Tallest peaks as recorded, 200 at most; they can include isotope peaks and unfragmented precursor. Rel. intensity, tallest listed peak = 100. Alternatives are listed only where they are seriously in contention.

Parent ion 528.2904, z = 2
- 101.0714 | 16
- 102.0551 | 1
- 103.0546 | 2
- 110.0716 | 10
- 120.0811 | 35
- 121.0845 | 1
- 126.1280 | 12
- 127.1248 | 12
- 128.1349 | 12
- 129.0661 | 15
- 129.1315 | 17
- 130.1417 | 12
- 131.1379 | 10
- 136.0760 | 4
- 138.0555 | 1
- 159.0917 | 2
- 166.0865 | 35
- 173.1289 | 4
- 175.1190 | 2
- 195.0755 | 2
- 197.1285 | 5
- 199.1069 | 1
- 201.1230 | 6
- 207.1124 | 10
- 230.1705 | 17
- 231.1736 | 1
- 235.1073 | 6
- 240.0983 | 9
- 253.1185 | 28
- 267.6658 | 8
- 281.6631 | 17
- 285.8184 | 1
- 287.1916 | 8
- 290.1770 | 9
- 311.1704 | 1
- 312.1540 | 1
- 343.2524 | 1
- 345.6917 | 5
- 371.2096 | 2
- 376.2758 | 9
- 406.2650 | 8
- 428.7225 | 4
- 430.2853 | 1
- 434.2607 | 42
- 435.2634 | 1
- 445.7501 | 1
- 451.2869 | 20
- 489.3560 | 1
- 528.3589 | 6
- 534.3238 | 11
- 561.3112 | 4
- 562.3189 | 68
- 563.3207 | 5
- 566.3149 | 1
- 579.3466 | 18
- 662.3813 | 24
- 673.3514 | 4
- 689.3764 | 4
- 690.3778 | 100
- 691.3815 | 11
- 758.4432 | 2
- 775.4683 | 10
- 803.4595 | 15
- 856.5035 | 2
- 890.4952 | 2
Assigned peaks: {"166.0865": "y(1) +F", "253.1185": "y(2) +S", "287.1916": "b(1) +[+229.1629]-G", "434.2607": "b(2) +F", "562.3189": "b(3) +Q", "690.3778": "b(4) +Q", "803.4595": "b(5) +I", "890.4952": "b(6) +S", "235.1073": "y(2)-H2O", "673.3514": "b(4)-NH3", "406.2650": "a(2)", "534.3238": "a(3)", "662.3813": "a(4)", "775.4683": "a(5)", "173.1289": "int IS-CO", "201.1230": "int IS", "101.0714": "imm Q", "120.0811": "imm F", "230.1705": "tag ion", "126.1280": "reporter", "127.1248": "reporter", "128.1349": "reporter", "129.1315": "reporter", "130.1417": "reporter", "131.1379": "reporter", "121.0845": "imm F M+1", "231.1736": "tag ion M+1", "435.2634": "b(2) M+1", "563.3207": "b(3) M+1", "691.3815": "b(4) M+1"}
Call: [+229.1629]-GFQQISF
Est. probability: 99%
PTMs: a TMT 6/10/11-plex tag on the N-terminus
Elemental formula: C47[13C]4H75N10[15N]O13
Theoretical neutral mass: 1054.5650 Da
Mass error: +1.1 ppm
Cleavages seen: 6 of 6
Peptide ends: one end was not made by the enzyme
Stretches of unproven order: none

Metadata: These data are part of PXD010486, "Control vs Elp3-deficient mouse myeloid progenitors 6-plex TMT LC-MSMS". The sample under study is from Mus musculus. Proteolysis was carried out with trypsin. Source instrument: Q Exactive.